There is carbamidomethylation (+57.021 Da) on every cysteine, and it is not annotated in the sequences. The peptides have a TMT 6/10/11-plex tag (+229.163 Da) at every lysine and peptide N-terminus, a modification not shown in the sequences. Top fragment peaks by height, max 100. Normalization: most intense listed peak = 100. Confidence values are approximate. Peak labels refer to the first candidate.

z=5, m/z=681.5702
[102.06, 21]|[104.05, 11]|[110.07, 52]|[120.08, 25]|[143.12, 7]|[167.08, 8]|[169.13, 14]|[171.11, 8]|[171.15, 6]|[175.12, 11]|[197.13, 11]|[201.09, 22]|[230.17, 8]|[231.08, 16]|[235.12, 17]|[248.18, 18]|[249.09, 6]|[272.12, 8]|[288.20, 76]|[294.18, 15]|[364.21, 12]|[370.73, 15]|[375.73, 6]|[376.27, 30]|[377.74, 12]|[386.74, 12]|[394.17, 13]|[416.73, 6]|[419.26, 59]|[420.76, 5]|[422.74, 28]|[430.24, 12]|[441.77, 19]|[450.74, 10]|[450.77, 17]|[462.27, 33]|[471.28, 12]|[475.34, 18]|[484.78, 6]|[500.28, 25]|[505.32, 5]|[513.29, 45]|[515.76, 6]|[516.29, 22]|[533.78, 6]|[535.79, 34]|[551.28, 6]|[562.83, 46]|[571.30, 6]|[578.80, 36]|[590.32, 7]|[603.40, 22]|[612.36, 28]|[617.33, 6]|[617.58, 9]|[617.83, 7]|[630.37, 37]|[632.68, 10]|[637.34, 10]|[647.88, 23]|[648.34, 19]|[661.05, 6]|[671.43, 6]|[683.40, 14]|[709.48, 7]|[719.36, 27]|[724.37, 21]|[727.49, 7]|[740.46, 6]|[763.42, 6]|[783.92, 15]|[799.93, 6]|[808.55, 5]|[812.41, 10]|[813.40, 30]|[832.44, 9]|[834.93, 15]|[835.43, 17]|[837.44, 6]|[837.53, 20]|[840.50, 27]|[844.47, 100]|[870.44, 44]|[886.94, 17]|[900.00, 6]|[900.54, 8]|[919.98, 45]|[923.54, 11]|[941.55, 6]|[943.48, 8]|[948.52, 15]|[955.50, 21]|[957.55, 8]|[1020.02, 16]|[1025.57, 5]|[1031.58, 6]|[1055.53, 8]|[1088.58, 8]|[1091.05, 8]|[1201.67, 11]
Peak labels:
376.27 y1 +K
475.34 y2 +V
603.40 y3 +Q
740.46 y4 +H
370.73 y4++
419.26 y5++ +P
484.78 y6++ +M
1025.57 y7 +G
513.29 y7++
562.83 y8++ +V
612.36 y9++ +V
647.88 y10++ +A
683.40 y11++ +A
590.32 b4
719.36 b5 +E
832.44 b6 +I
834.93 b14++
870.44 b15++ +A
919.98 b16++ +V
955.50 b17++ +A
1020.02 b18++ +E
1055.53 b19++ +A
1091.05 b20++ +A
943.48 b7-H2O
272.12 int AEA
102.06 immonium E
104.05 immonium M
110.07 immonium H
230.17 cleaved tag
835.43 b14++ 13C
Call: MGTAEIESALVAHEAVAEAAVVGMPHQVK
Confidence: 0.99
Modifications: only the fixed ones; Molecular formula: C143[13C]8H249N37[15N]2O45S2; Precursor mass error: +3.0 ppm; Backbone bonds with an ion: 18 of 28; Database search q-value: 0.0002; Precursor neutral mass: 3402.815 Da
Probably co-isolated: VTEAPLTM(ox)LPVFAPSAR, charge 3, m/z 682.38; its peaks: y1 175.12, y4 430.24, b4 630.37, b6 840.50, y8 844.47, b7 941.55, y9 957.55, b8 1088.58, b9 1201.67

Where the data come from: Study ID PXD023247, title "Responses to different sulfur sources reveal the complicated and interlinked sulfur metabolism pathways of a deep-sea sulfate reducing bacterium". The sample derives from Oceanidesulfovibrio marinus. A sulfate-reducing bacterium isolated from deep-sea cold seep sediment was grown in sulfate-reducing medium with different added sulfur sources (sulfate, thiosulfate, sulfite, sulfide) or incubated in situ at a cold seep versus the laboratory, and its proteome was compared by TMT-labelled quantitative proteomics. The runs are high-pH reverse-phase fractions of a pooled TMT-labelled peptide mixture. Sample conditions: run type: fraction series; strain: CS1; material: cells. The protease used was trypsin. Setup: Q Exactive Plus, HCD.